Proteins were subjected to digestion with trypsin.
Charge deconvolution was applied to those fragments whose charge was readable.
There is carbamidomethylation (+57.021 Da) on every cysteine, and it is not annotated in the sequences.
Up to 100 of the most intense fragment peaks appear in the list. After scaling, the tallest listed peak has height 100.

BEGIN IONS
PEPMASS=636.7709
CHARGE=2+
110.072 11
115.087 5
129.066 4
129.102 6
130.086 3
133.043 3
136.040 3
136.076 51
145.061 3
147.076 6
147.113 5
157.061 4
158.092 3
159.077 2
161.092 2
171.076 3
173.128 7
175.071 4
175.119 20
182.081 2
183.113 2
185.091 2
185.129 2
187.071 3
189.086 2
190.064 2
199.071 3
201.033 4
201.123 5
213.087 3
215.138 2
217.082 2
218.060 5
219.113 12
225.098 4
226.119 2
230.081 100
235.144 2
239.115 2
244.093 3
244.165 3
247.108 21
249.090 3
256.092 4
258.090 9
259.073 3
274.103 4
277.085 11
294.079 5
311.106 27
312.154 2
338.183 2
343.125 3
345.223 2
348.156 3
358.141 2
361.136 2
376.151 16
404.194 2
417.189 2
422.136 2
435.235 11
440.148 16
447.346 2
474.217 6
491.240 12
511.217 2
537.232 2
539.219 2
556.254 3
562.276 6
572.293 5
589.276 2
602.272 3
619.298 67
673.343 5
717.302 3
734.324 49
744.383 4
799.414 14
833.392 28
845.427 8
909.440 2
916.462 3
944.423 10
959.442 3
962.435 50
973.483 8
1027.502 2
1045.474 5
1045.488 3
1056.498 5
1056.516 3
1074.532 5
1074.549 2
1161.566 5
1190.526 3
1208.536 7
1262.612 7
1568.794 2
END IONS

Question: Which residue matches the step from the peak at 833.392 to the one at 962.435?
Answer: The gap is 129.043, which matches glutamate (E), residue mass 129.043.

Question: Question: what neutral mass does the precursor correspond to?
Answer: The value is 1271.527 Da, the product of (m/z − 1.00728) and 2.

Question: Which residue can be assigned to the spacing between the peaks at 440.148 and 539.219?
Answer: It works out to 99.071, which fits valine (V) (residue mass 99.068).

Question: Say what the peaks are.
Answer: 129.066 [internal GA]; 133.043 [Imm-C(cam)]; 136.076 [Imm-Y]; 158.092 [y1-NH3]; 175.119 [y1]; 190.064 [internal GC-CO]; 218.060 [internal GC]; 244.093 [internal DGA]; 247.108 [b2-CH4SO]; 249.090 [internal M(ox)E-CO]; 259.073 [internal M(ox)E-H2O]; 277.085 [internal M(ox)E]; 311.106 [b2]; 376.151 [b3-CH4SO]; 417.189 [y3-NH3]; 422.136 [b3-H2O]; 440.148 [b3]; 474.217 [y4-NH3]; 491.240 [y4]; 539.219 [b4]; 562.276 [y5]; 602.272 [y6-NH3]; 619.298 [y6]; 717.302 [y7-NH3]; 734.324 [y7]; 833.392 [y8]; 944.423 [y9-H2O]; 962.435 [y9]; 1045.474 [y10-CH4SO]

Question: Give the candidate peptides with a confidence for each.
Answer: YM(ox)EVDGAGCVR
ID confidence: very strong, 99%

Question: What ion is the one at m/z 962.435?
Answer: The peak at m/z 962.435 comes from y9, that is, the last 9 residues (EVDGAGCVR), charge 1+.

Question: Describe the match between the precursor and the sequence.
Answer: Theory gives m/z 636.7710; the error is then -0.2 ppm.

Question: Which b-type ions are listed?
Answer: b2, b3 and b4.